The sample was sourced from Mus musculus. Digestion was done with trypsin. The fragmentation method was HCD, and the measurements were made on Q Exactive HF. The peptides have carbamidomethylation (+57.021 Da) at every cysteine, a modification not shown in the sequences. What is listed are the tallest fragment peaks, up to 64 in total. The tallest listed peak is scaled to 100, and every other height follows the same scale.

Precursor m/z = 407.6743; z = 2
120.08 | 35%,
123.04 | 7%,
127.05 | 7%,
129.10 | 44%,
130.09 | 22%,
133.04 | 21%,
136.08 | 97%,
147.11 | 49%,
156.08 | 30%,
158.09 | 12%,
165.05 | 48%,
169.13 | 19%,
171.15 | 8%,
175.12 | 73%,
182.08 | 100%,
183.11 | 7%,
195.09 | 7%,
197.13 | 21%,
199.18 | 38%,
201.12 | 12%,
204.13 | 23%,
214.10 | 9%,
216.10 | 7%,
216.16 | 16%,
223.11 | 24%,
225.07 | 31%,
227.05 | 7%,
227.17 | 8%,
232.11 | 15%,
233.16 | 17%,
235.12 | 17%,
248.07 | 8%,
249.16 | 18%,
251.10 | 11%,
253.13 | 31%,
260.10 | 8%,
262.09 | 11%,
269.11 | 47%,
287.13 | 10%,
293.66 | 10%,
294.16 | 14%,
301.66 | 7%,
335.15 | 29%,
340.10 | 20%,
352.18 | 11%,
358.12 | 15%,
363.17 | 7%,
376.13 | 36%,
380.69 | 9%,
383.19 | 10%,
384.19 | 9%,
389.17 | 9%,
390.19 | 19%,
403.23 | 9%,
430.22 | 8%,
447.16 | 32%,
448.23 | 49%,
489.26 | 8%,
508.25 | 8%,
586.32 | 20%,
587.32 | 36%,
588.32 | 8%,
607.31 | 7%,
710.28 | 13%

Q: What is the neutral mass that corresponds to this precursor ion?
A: 813.334 Da. Working: subtract the proton mass 1.00728 from the m/z, then multiply by 2.

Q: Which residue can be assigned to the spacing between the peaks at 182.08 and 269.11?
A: gap=87.03; residue=serine (S); residue mass=87.03

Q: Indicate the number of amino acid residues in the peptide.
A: The peptide is 7 residues long.

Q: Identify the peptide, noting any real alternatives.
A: CSQAVSY 95%

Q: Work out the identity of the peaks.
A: 182.08 [y1]; 136.08 [imm Y]; 269.11 [y2]; 376.13 [b3]; 447.16 [b4]; 133.04 [a1]; 358.12 [b3-H2O]; 251.10 [y2-H2O]; 287.13 [SQA internal]; 248.07 [b2]

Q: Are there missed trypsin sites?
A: No missed cleavages.

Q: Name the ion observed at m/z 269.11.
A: m/z 269.11 is y2: the last 2 residues (SY), charge 1+.

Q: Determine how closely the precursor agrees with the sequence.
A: Calculation gives m/z 407.6736, hence an error of +1.6 ppm.

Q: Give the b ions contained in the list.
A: b2, b3 and b4.